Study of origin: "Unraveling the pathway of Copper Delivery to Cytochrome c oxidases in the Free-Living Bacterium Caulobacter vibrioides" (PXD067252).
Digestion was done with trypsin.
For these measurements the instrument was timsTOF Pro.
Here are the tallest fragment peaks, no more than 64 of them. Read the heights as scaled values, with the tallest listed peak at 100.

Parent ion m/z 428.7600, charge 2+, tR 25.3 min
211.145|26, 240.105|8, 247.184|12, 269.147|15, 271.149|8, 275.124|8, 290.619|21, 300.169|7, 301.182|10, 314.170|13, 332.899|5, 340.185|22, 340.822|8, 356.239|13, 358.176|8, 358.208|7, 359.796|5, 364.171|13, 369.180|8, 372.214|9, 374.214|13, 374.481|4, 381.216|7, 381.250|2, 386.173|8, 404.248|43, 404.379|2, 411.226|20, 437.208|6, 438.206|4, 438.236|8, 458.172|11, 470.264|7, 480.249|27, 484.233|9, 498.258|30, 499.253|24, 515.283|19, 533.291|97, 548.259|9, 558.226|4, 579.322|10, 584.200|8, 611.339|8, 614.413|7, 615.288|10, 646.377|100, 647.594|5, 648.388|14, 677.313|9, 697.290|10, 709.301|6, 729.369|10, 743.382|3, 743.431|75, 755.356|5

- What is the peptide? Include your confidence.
  IPIEASVK [firm]

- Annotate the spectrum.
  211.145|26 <b2>, 240.105|8 <?>, 247.184|12 <?>, 269.147|15 <?>, 271.149|8 <?>, 275.124|8 <?>, 290.619|21 <?>, 300.169|7 <?>, 301.182|10 <?>, 314.170|13 <internal IEA>, 332.899|5 <?>, 340.185|22 <internal PIE>, 340.822|8 <?>, 356.239|13 <?>, 358.176|8 <?>, 358.208|7 <?>, 359.796|5 <?>, 364.171|13 <?>, 369.180|8 <?>, 372.214|9 <y7++>, 374.214|13 <?>, 374.481|4 <?>, 381.216|7 <?>, 381.250|2 <?>, 386.173|8 <?>, 404.248|43 <y4>, 404.379|2 <?>, 411.226|20 <internal PIEA>, 437.208|6 <?>, 438.206|4 <?>, 438.236|8 <?>, 458.172|11 <?>, 470.264|7 <?>, 480.249|27 <?>, 484.233|9 <?>, 498.258|30 <internal PIEAS>, 499.253|24 <?>, 515.283|19 <y5-H2O>, 533.291|97 <y5>, 548.259|9 <?>, 558.226|4 <?>, 579.322|10 <?>, 584.200|8 <?>, 611.339|8 <b6>, 614.413|7 <?>, 615.288|10 <?>, 646.377|100 <y6>, 647.594|5 <?>, 648.388|14 <?>, 677.313|9 <?>, 697.290|10 <?>, 709.301|6 <?>, 729.369|10 <?>, 743.382|3 <?>, 743.431|75 <y7>, 755.356|5 <?>

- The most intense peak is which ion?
  The peak at m/z 646.377 is y6: the last 6 residues (IEASVK), charge 1+.

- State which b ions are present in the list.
  b2 and b6.